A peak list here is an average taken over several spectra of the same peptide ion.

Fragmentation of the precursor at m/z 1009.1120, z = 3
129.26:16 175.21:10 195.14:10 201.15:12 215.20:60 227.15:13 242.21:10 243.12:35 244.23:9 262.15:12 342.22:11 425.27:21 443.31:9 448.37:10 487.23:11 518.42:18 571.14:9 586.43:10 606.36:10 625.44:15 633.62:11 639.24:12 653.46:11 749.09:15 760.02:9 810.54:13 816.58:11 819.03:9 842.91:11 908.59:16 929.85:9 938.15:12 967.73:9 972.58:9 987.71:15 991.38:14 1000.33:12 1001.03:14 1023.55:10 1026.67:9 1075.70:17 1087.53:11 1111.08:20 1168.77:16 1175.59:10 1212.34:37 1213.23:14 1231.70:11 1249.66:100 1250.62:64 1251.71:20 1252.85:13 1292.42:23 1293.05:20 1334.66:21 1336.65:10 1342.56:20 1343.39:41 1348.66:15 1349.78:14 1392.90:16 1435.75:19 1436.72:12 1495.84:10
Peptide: EIVTC[Carbamidomethyl]SDASEVSDHFVPEDTSSDQSGVK
Estimated confidence: secure, 99%
Formula: C124H193N33O53S
Monoisotopic mass: 3024.3142 Da
Matched intensity: 53%
Bonds covered: 15 of 27
Peaks accounted for: 1249.66 (y12), 1250.62 (y12 iso1), 215.20 (a2), 1212.34 (y23²⁺), 243.12 (b2), 1292.42 (y24²⁺), 425.27 (b4-H2O), 1111.08 (y21²⁺), 1342.56 (y25²⁺), 518.42 (y5), 1075.70 (y20²⁺), 908.59 (y9), 129.26 (y1-H2O), 1168.77 (y22²⁺), 1348.66 (y13), 625.44 (y12²⁺), 1349.78 (y13 iso1), 633.62 (y6), 342.22 (b3), 1231.70 (y12-H2O), 1023.55 (y10), 1495.84 (y14), 967.73 (y18²⁺), 443.31 (b4)

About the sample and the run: Material from Zea mays was analysed. Fragmentation method: HCD. Fragments were measured at unit resolution, so match them within 0.5 m/z.